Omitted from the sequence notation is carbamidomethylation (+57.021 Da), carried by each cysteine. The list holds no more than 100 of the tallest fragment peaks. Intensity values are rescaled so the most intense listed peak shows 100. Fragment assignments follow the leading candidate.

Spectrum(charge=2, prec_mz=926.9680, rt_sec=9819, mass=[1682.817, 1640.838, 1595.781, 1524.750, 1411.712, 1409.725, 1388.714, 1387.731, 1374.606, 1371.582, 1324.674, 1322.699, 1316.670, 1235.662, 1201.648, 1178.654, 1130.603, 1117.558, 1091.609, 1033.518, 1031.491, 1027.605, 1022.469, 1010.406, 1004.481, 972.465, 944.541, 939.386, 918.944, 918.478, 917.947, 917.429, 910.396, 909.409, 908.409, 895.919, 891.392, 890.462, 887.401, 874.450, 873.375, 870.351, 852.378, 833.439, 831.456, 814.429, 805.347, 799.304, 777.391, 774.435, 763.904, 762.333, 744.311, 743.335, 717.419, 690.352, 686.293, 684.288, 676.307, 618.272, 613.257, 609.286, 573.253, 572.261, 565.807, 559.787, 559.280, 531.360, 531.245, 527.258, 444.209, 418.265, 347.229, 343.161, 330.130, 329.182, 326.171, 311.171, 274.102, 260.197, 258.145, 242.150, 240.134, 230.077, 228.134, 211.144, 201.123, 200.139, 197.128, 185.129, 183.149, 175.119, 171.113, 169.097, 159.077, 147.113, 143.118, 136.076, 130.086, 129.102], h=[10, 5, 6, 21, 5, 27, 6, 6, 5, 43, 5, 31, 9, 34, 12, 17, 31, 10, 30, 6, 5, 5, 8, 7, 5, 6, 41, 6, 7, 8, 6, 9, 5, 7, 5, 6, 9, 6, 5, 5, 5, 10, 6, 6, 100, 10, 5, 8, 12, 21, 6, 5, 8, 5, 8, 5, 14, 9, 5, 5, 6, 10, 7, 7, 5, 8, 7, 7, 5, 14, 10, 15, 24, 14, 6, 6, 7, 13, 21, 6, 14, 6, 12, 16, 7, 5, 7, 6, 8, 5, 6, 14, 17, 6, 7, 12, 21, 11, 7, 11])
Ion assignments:
* 129.102 = y1-H2O
* 130.086 = y1-NH3
* 143.118 = a2
* 147.113 = y1
* 159.077 = int SA
* 171.113 = b2
* 185.129 = int LA
* 201.123 = int SL
* 228.134 = int IGG
* 240.134 = b3-H2O
* 258.145 = b3
* 260.197 = y2
* 274.102 = int SAD
* 311.171 = b4-H2O
* 329.182 = b4
* 347.229 = y3
* 418.265 = y4
* 444.209 = b5
* 531.245 = b6
* 618.272 = b7
* 717.419 = y7
* 744.311 = b9-H2O
* 762.333 = b9
* 774.435 = y8
* 814.429 = y9-NH3
* 831.456 = y9
* 891.392 = b10-H2O
* 944.541 = y10
* 1022.469 = b11
* 1091.609 = y11
* 1178.654 = y12
* 1235.662 = y13
* 1322.699 = y14
* 1409.725 = y15
* 1524.750 = y16
* 1595.781 = y17
* 1682.817 = y18
Match: AVSADSSGSFIGGGELASLK
Confidence: 99%
Chemical formula: C79H129N21O30
Theoretical neutral mass: 1851.9214 Da
Mass error: +0.0 ppm
Share of listed intensity explained: 54%
Bond coverage: 16 of 19
Specificity: one end was not made by the enzyme
Order taken from the database: A1-V2, G14-L16

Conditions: The sample: organism: Synechococcus; treatment: uninfected. Protease for the digest: trypsin. Data were collected with HCD fragmentation on Q Exactive.